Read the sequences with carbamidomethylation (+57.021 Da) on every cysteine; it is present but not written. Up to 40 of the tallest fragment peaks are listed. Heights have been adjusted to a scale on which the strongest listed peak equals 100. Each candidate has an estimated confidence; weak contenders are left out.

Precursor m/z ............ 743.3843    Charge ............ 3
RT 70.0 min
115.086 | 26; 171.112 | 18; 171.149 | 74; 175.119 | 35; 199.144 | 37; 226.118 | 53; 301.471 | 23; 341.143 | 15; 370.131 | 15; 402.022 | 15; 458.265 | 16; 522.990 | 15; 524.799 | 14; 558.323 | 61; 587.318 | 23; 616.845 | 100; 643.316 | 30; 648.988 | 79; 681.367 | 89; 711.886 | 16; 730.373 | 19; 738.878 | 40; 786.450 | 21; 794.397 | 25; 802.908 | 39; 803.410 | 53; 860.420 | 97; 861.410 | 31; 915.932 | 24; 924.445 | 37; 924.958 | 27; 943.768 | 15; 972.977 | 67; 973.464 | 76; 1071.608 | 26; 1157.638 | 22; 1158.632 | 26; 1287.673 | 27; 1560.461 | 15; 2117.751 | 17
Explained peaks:
175.119 → y(1)
524.799 → y(9)²⁺
616.845 → y(11)²⁺
681.367 → y(12)²⁺
738.878 → y(13)²⁺
802.908 → y(14)²⁺
860.420 → y(15)²⁺
924.445 → y(16)²⁺
972.977 → y(17)²⁺
648.988 → y(17)³⁺
171.112 → b(2)
794.397 → y(14)-NH3²⁺
915.932 → y(16)-NH3²⁺
226.118 → int. PQ
341.143 → int. PQD
803.410 → y(14)²⁺+i
Rank 1: LGLPQDQDEPSPHLSRPSVR (prob. 0.99)
Modifications: none
Molecular formula: C95H154N30O32
Calculated mass: 2227.1345 Da
Mass error: -1.6 ppm
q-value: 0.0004

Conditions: The sample derives from Sus scrofa domesticus. Digestion protease: trypsin. Mass spectrometer Q Exactive HF, fragmentation HCD.